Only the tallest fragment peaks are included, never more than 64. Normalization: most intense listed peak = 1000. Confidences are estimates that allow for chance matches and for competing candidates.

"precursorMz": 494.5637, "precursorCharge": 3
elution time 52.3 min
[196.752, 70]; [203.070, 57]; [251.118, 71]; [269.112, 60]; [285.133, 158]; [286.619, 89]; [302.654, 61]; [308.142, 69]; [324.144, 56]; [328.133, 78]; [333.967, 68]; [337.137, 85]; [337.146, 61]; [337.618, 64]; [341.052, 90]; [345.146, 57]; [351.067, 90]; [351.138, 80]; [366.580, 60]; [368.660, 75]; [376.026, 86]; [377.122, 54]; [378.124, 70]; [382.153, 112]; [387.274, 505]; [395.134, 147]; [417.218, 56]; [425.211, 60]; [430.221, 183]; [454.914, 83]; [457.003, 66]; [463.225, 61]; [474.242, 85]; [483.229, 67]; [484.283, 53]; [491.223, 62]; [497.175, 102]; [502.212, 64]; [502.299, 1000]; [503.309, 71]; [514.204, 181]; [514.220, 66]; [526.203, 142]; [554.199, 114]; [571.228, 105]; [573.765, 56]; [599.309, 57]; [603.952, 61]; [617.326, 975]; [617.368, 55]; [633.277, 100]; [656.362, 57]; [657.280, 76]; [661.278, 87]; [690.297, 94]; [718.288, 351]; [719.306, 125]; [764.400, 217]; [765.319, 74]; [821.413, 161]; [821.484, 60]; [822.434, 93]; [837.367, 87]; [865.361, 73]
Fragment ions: 285.13 b2+, 351.14 b6-NH3++, 382.15 b3-H2O+, 387.27 y3+, 484.28 y4-H2O+, 497.18 b4-NH3+, 502.30 y4+, 514.20 b4+, 599.31 y5-H2O+, 617.33 y5+, 633.28 a5+, 661.28 b5+, 690.30 a6+, 718.29 b6+, 764.40 y6+, 821.41 y7+, 837.37 a7+, 865.36 b7+
Best hit: FHDNFGFDDLVR, almost certain, 99%
PTMs: none; Error: -2.9 ppm; Bond coverage: 7 of 11; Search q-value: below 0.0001; Source protein: HCLS1-associated protein X-1 (HAX1, O00165); Protein's organism: Homo sapiens; Neutral mass: 1480.669 Da

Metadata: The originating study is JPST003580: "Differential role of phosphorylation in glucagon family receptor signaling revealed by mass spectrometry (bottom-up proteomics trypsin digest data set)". The biological source of the sample is Homo sapiens. The study asks which C-terminal tail residues of glucagon-family class B1 GPCRs (GCGR, GIPR, GLP-1R) become phosphorylated after agonist stimulation. In this bottom-up dataset, HEK293-derived cells transiently expressing FLAG-tagged GCGR or GIPR were stimulated for 10 min with 1 µM native peptide agonist or DMSO vehicle. In a further GCGR experiment, cells were treated with a biotinylated agonist or antagonist and the receptor was enriched on streptavidin. Receptors were immunoprecipitated or enriched and digested with trypsin for phosphopeptide quantification. Sample details: strain: FreeStyle 293-F; material: cells; treatment: glucagon (1-29); dose: 1 µM; time: 10 min. Peptides were produced with trypsin as the protease.